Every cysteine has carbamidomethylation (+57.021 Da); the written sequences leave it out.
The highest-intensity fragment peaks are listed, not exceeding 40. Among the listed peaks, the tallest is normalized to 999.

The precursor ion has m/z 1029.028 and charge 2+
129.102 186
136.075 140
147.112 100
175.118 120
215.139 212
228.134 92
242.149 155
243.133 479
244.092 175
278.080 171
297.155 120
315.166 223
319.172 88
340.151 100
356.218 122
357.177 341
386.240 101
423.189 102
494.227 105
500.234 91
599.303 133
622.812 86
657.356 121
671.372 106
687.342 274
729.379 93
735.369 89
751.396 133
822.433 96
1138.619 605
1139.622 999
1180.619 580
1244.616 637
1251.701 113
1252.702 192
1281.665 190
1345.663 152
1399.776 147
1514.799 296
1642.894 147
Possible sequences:
  VE[+14.0157]LQDITPPESVLQAM[+15.9949]EK, 90%
Molecular formula: C89H149N21O32S | Bond coverage: 9 of 17 | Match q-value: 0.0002 | Measured neutral mass: 2056.041 Da | Residues the ladder does not order: V1-E2, Q4-D5, P8-V12, L13-Q14, M16-E17
Assignments:
129.102 186 <y1-H2O>
136.075 140 <?>
147.112 100 <y1>
175.118 120 <?>
215.139 212 <a2>
228.134 92 <?>
242.149 155 <?>
243.133 479 <b2>
244.092 175 <?>
278.080 171 <?>
297.155 120 <?>
315.166 223 <?>
319.172 88 <?>
340.151 100 <?>
356.218 122 <b3>
357.177 341 <int(LQD)>
386.240 101 <?>
423.189 102 <y3>
494.227 105 <y4>
500.234 91 <int(E[+14.0157]LQD)>
599.303 133 <b5>
622.812 86 <y11++>
657.356 121 <?>
671.372 106 <y6-CH4SO>
687.342 274 <?>
729.379 93 <?>
735.369 89 <y6>
751.396 133 <?>
822.433 96 <?>
1138.619 605 <?>
1139.622 999 <?>
1180.619 580 <y11-CH4SO>
1244.616 637 <y11>
1251.701 113 <?>
1252.702 192 <?>
1281.665 190 <y12-CH4SO>
1345.663 152 <y12>
1399.776 147 <?>
1514.799 296 <?>
1642.894 147 <?>

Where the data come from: The sample derives from Prevotella intermedia ATCC 25611 = DSM 20706. Sample conditions: strain: ATCC 25611; medium: brain-heart infusion and tryptic soy broth with hemin, vitamin K and cysteine; time: 24 h growth. Digestion enzyme: trypsin. Measured on Orbitrap Fusion Lumos.